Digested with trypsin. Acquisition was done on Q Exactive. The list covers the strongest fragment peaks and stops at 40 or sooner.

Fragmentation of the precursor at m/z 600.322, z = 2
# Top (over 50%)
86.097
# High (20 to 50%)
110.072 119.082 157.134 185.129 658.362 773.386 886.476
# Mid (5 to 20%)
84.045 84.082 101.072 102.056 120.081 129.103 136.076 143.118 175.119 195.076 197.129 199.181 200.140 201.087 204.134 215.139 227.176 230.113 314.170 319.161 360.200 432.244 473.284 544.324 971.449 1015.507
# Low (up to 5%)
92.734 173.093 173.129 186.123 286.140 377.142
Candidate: LAELDNAINAR [0.99]
Molecular formula: C50H86N16O18 | Calculated mass: 1198.6306 Da | Intensity explained: 59%
Fragment ions: imm E-H2O = 84.045 | imm L/I = 86.097 | imm E = 102.056 | a2+ = 157.134 | internal-AE-CO = 173.093 | y1+ = 175.119 | b2+ = 185.129 | internal-AE = 201.087 | b3+ = 314.170 | y3+ = 360.200 | y4+ = 473.284 | y5+ = 544.324 | y6+ = 658.362 | y7+ = 773.386 | y8+ = 886.476 | y9+ = 1015.507